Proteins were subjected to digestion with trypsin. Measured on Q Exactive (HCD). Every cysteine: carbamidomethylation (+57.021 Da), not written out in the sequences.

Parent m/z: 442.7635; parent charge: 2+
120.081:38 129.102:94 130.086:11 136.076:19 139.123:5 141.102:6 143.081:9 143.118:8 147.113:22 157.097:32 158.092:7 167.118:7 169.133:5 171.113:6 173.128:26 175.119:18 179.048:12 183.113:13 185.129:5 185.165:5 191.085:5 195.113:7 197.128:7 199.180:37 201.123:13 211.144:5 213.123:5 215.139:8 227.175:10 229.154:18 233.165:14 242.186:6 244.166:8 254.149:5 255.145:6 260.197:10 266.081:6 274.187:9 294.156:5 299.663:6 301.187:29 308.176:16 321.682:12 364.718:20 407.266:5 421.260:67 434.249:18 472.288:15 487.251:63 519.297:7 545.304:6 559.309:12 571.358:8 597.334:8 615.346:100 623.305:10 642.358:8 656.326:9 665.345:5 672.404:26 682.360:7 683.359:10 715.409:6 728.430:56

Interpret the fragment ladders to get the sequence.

Neutral precursor mass: 883.512 Da, from m/z 442.7635 at charge 2+.

Beginning at water plus a proton (19.018), read the y ions from the C-terminus:
y1 147.113: +128.095 = K
y2 244.166: +97.053 = P
y3 301.187: +57.021 = G
y ion 487.251: +186.064 = perhaps W, or A + D, or E + G (order unknown)
y ion 615.346: +128.095 = K
y ion 728.430: +113.084 = L/I
Interval from the last y ion to the full peptide (MH+): 156.09 = perhaps R, or G + V (order unknown)

From these steps alone: <gap 156.09>LK<gap 186.064>GPK. Each L may be isoleucine.

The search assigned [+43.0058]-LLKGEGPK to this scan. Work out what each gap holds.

156.09 = [+43.0058]-L (calculated 156.090)
186.064 = GE (calculated 186.064)
The whole peptide comes to 883.513 Da, against 883.512 measured.

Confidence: 90%
Fragment annotation: 147.113 = y1; 244.166 = y2; 301.187 = y3; 487.251 = y5; 615.346 = y6; 308.176 = y6++; 728.430 = y7; 364.718 = y7++; 157.097 = b1; 130.086 = y1-NH3; 597.334 = y6-H2O; 299.663 = y6-NH3++; 129.102 = a1; 242.186 = a2; 434.249 = parent-NH3++